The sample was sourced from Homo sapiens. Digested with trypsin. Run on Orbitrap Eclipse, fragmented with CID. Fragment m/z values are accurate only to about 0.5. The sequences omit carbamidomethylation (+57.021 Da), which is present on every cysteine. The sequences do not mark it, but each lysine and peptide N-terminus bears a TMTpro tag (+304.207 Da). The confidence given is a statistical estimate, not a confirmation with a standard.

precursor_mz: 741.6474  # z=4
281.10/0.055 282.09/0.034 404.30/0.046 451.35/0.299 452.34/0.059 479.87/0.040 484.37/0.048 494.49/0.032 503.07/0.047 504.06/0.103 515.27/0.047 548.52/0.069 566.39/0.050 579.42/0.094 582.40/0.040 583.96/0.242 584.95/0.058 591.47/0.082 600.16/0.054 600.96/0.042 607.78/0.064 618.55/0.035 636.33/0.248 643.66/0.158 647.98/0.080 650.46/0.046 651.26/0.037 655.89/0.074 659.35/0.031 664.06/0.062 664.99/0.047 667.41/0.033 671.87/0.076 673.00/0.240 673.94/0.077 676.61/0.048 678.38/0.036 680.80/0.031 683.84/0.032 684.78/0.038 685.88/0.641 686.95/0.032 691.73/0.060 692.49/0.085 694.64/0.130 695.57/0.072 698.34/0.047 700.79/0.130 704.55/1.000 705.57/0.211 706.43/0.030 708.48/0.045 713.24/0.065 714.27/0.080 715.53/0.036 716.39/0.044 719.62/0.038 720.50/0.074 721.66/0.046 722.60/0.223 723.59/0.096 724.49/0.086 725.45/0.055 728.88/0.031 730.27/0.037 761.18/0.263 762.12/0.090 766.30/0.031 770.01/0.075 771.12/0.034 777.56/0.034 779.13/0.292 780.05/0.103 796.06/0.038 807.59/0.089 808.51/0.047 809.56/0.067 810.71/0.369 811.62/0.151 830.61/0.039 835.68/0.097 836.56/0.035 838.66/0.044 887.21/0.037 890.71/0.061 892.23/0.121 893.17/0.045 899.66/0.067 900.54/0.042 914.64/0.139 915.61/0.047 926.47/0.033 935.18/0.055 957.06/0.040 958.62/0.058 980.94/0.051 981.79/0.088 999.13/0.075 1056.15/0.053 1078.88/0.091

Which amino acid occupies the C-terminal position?
That is lysine (K).

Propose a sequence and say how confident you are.
YLLLCQAQLLVYENEDDQK (very strong)

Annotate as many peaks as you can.
451.35: y1 | 452.34: y1 iso1 | 579.42: y2 | 583.96: b7^2 | 591.47: y7^2 | 673.00: y8^2 | 694.64: b3 or y3 | 704.55: b9^2 | 722.60: y9^2 | 761.18: b10^2 | 779.13: y10^2 | 807.59: b4 | 808.51: b4 iso1 | 809.56: y4 | 810.71: b11^2 | 835.68: y11^2 | 892.23: b12^2

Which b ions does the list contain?
b4, b7, b9, b10, b11 and b12.